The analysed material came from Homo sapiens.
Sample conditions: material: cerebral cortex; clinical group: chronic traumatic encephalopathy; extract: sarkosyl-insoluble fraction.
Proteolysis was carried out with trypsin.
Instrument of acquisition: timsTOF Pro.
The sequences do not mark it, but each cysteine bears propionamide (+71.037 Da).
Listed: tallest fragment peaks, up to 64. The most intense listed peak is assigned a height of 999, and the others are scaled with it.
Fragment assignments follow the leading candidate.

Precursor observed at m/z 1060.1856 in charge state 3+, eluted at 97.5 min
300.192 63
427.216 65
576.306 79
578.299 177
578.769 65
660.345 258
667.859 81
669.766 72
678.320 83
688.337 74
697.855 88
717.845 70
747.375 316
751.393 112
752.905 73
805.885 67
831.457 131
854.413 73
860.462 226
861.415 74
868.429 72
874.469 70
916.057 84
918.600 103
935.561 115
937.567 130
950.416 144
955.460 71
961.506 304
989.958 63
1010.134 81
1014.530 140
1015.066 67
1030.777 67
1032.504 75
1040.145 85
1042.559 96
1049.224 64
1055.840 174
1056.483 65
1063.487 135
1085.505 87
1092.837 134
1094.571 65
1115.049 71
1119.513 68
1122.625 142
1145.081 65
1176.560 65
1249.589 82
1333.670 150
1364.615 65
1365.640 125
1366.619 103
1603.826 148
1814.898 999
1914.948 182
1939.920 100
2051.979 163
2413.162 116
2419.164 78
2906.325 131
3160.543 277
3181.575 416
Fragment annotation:
| m/z | ion |
|---|---|
| 660.345 | y6 |
| 747.375 | y7 +S |
| 860.462 | y8 +L |
| 961.506 | y9 +T |
| 1333.670 | y12 +CVV |
| 751.393 | y14(2+) +PA |
| 1814.898 | y17 +PDT |
| 1115.049 | y21(2+) |
| 950.416 | b9 |
| 1063.487 | b10 +L |
| 1364.615 | b13 +EAT |
| 1042.559 | y10-H2O |
| 300.192 | int. VVT |
Putative peptide: MGMEAVM[Oxidation]ALLEATPDTPACVVTLSGNQSVR [0.50]; else MGM[Oxidation]EAVMALLEATPDTPACVVTLSGNQSVR [0.30]; else M[Oxidation]GMEAVMALLEATPDTPACVVTLSGNQSVR [0.05]
These differ only in where the modification sits.
Protein match: ATP-dependent 6-phosphofructokinase, liver type (PFKL, P17858); Taxon: Homo sapiens; Measured neutral mass: 3177.535 Da